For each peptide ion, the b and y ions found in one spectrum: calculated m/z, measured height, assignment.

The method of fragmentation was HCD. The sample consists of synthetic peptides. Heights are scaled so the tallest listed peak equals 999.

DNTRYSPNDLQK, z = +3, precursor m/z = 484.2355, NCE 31
147.113 238 y1
230.077 216 b2
244.117 39 b4^2
275.171 195 y2
331.125 12 b3
357.693 635 y6^2
369.164 28 b6^2
388.255 289 y3
401.209 32 y7^2
417.691 45 b7^2
474.712 11 b8^2
487.226 342 b4
503.282 438 y4
532.226 8 b9^2
560.791 94 y9^2
611.315 542 y10^2
617.325 547 y5
650.289 257 b5
668.336 103 y11^2
714.378 999 y6
737.321 610 b6
801.410 78 y7
834.374 195 b7
964.473 42 y8
1063.444 46 b9

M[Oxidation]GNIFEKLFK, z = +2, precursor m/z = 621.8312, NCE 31
147.113 453 y1
205.064 592 b2
294.181 462 y2
319.107 441 b3
406.239 14 y6^2
407.265 232 y3
432.191 199 b4
462.781 24 y7^2
519.803 116 y8^2
535.360 239 y4
548.313 71 y9^2
579.260 75 b5
664.403 283 y5
708.302 66 b6
811.471 999 y6
836.397 81 b7
924.555 397 y7
949.481 234 b8
1038.598 205 y8
1095.620 195 y9
1096.550 159 b9

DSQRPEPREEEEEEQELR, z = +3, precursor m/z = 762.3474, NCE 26
175.119 41 y1
288.203 183 y2
483.741 33 b8^2
487.226 36 b4
545.304 30 y4
548.263 15 b9^2
584.279 14 b5
612.784 68 b10^2
674.347 44 y5
677.305 49 b11^2
713.321 411 b6
738.334 12 y11^2
741.826 55 b12^2
786.860 999 y12^2
803.389 21 y6
806.348 57 b13^2
870.869 53 b14^2
899.908 171 y14^2
932.432 22 y7
934.898 24 b15^2
999.420 424 b16^2
1055.962 94 b17^2
1061.475 27 y8

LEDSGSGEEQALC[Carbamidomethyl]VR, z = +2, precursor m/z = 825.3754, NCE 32
175.119 797 y1
243.134 757 b2
274.187 192 y2
358.161 386 b3
434.218 948 y3
547.302 607 y4
618.339 681 y5
746.398 677 y6
875.440 789 y7
1004.483 424 y8
1061.504 999 y9
1148.536 671 y10
1205.558 710 y11
1292.590 490 y12
1407.617 739 y13